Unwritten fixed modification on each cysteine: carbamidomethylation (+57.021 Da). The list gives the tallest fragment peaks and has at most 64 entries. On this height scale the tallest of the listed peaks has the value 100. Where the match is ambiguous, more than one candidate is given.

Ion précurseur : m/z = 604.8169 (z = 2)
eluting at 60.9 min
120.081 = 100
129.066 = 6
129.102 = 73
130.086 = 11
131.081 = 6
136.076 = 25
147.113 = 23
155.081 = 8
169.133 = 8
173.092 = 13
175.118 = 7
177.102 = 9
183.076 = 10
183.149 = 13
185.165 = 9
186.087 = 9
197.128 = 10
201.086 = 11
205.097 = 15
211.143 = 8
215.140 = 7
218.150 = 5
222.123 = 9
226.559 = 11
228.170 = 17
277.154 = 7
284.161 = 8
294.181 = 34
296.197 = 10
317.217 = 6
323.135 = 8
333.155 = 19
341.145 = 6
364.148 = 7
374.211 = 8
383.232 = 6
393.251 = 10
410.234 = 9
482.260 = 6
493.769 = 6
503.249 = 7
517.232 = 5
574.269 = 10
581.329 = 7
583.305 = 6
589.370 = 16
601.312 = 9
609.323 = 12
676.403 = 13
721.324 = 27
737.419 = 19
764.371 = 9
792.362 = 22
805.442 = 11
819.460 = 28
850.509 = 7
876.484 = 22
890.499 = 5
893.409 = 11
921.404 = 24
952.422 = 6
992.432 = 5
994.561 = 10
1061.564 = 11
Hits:
* FGQAESPVVKF [99%]
Mods: none | Chemical formula: C57H85N13O16 | Calculated monoisotopic mass: 1207.6237 Da | Error: -3.7 ppm | Bond coverage: 8 of 10 | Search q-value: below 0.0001 | Source protein: Fibronectin type-III domain-containing protein (Ferpe_1845, H9UEF3) | Protein's organism: Fervidobacterium pennivorans | Neutral mass: 1207.619 Da
Explained peaks:
mz,ion
294.181,y2
393.251,y3
589.370,y5
676.403,y6
805.442,y7
876.484,y8
1061.564,y10
205.097,b2
333.155,b3
277.154,y2-NH3
493.769,y9-H2O 2+
177.102,a2
284.161,internal SPV
296.197,internal PVV
383.232,internal SPVV
120.081,imm. F

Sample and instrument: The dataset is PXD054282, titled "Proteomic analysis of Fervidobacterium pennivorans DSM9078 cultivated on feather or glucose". Sample species: Fervidobacterium pennivorans DSM 9078. Recorded for this sample: strain: DSM 9078; genome: CP003260. Digested with trypsin. The data come from Orbitrap Exploris 480.